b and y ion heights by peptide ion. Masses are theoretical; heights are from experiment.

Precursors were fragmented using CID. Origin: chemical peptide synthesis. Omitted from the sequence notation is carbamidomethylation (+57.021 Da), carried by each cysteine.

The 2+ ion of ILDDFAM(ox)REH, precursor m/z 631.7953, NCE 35
227.1754 | 15 b2
285.1194 | 4 y2
330.1501 | 3 y5(2+)
342.2024 | 14 b3
403.6843 | 25 y6(2+)
441.2205 | 31 y3
457.2293 | 31 b4
461.1978 | 60 y7(2+)
489.7393 | 4 b8(2+)
518.7113 | 100 y8(2+)
554.2606 | 16 b9(2+)
575.2533 | 91 y9(2+)
588.2559 | 44 y4
604.2977 | 21 b5
659.2930 | 52 y5
675.3348 | 8 b6
806.3614 | 61 y6
822.3702 | 6 b7
921.3883 | 25 y7
978.4713 | 13 b8
1036.4153 | 60 y8
1107.5139 | 88 b9
1149.4994 | 3 y9

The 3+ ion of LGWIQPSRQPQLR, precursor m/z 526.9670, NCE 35
171.1128 | 4 b2
175.1190 | 2 y1
288.2030 | 1 y2
357.1921 | 24 b3
399.2407 | 40 y6(2+)
416.2616 | 2 y3
442.7567 | 50 y7(2+)
469.7640 | 5 b8(2+)
470.2762 | 76 b4
491.2831 | 62 y8(2+)
513.3143 | 10 y4
555.3123 | 100 y9(2+)
582.3196 | 2 b10(2+)
598.3348 | 17 b5
611.8544 | 69 y10(2+)
641.3729 | 3 y5
646.3489 | 2 b11(2+)
695.3875 | 3 b6
702.8909 | 2 b12(2+)
704.8940 | 70 y11(2+)
733.4048 | 81 y12(2+)

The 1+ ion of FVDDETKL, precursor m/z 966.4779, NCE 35
361.2445 | 21 y3
362.1711 | 11 b3
477.1980 | 28 b4
490.2871 | 19 y4
605.3141 | 45 y5
606.2406 | 38 b5
707.2883 | 100 b6
720.3410 | 38 y6
819.4094 | 3 y7
835.3832 | 84 b7

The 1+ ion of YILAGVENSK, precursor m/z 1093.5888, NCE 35
348.1878 | 8 y3
390.2387 | 2 b3
461.2758 | 3 b4
477.2303 | 30 y4
518.2973 | 6 b5
576.2988 | 14 y5
617.3657 | 18 b6
633.3203 | 65 y6
704.3574 | 71 y7
746.4083 | 17 b7
817.4414 | 100 y8
860.4512 | 10 b8
930.5255 | 13 y9
947.4833 | 22 b9

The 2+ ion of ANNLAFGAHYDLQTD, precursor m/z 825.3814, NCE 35
300.1302 | 3 b3
363.1510 | 4 y3
413.2143 | 4 b4
446.1958 | 3 y7(2+)
476.2351 | 5 y4
481.7143 | 3 y8(2+)
484.2514 | 6 b5
510.2251 | 3 y9(2+)
530.2540 | 2 b10(2+)
583.7593 | 2 y10(2+)
591.2620 | 2 y5
619.2778 | 3 y11(2+)
631.3198 | 8 b6
644.3094 | 5 b12(2+)
675.8199 | 5 y12(2+)
688.3413 | 4 b7
708.3387 | 47 b13(2+)
732.8413 | 8 y13(2+)
754.3254 | 13 y6
758.8626 | 100 b14(2+)
759.3784 | 33 b8
789.8628 | 17 y14(2+)
891.3843 | 8 y7
896.4373 | 7 b9
962.4214 | 4 y8
1019.4429 | 17 y9
1059.5006 | 6 b10
1166.5112 | 15 y10
1174.5276 | 15 b11
1237.5483 | 9 y11
1287.6117 | 22 b12
1350.6324 | 2 y12
1415.6703 | 16 b13

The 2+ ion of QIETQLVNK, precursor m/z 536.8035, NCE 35
242.1499 | 17 b2
261.1557 | 100 y2
360.2242 | 83 y3
416.2322 | 17 y7(2+)
473.3082 | 100 y4
601.3668 | 67 y5
702.4145 | 83 y6
831.4570 | 83 y7